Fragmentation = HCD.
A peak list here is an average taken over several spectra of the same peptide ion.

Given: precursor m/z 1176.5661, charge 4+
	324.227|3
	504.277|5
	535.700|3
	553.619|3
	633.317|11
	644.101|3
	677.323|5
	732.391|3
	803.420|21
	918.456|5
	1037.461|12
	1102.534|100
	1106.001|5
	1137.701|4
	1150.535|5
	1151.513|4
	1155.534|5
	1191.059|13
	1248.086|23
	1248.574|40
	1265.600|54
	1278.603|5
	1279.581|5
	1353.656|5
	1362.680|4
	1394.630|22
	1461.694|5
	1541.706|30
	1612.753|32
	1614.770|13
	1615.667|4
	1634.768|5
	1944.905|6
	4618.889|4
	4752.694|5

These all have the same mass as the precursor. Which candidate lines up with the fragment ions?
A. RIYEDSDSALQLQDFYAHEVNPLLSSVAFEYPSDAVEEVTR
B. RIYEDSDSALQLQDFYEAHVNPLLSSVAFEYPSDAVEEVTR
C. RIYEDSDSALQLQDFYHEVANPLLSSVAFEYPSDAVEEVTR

Selected: C, RIYEDSDSALQLQDFYHEVANPLLSSVAFEYPSDAVEEVTR.

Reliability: confident
Annotated peaks: 324.227 is int. PLL, 504.277 is y4, 633.317 is y5, 677.323 is b5, 732.391 is y6, 803.420 is y7, 918.456 is y8, 1037.461 is b9, 1102.534 is y10, 1106.001 is b18(2+), 1150.535 is b10, 1155.534 is b19(2+), 1191.059 is b20(2+), 1248.086 is b21(2+), 1248.574 is y11-NH3, 1265.600 is y11, 1278.603 is b11, 1394.630 is y12, 1461.694 is y26(2+), 1541.706 is y13, 1612.753 is y14, 1634.768 is b14, 1944.905 is b16